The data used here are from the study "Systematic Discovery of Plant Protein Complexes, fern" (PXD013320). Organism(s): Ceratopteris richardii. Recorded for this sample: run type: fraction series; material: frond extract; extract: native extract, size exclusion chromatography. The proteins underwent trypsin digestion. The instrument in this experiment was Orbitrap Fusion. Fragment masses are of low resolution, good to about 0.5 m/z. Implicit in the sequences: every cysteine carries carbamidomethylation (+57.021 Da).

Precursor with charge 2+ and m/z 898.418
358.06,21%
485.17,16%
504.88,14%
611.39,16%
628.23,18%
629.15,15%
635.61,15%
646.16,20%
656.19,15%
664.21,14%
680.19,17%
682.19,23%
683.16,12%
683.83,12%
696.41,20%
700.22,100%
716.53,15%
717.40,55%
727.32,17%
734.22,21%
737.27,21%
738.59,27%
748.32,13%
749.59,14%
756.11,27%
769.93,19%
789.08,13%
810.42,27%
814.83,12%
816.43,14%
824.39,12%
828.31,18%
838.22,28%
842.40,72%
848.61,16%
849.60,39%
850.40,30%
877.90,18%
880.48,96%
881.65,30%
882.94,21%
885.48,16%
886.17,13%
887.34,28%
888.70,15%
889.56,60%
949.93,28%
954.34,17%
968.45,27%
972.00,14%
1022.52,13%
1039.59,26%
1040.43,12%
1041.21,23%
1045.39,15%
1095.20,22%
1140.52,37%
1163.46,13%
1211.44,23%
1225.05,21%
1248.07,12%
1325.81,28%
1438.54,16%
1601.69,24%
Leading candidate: GHYLNATAGTTEEM[Dioxidation]LR
Certainty: 85%
Runners-up: something else - 15%
Cleavages seen: 9 of 15 | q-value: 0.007 | Observed mass: 1794.821 Da | Residues whose order the peaks leave open: G1-H2, T11-R16
Peak annotations: [(810.42, "y6"), (968.45, "y8"), (1039.59, "y9"), (1140.52, "y10"), (1211.44, "y11"), (1325.81, "y12"), (1438.54, "y13"), (1601.69, "y14"), (358.06, "b3"), (656.19, "b6"), (828.31, "b8"), (885.48, "b9"), (1022.52, "y9-NH3"), (628.23, "a6"), (889.56, "precursor-H2O 2+"), (1040.43, "y9 M+1")]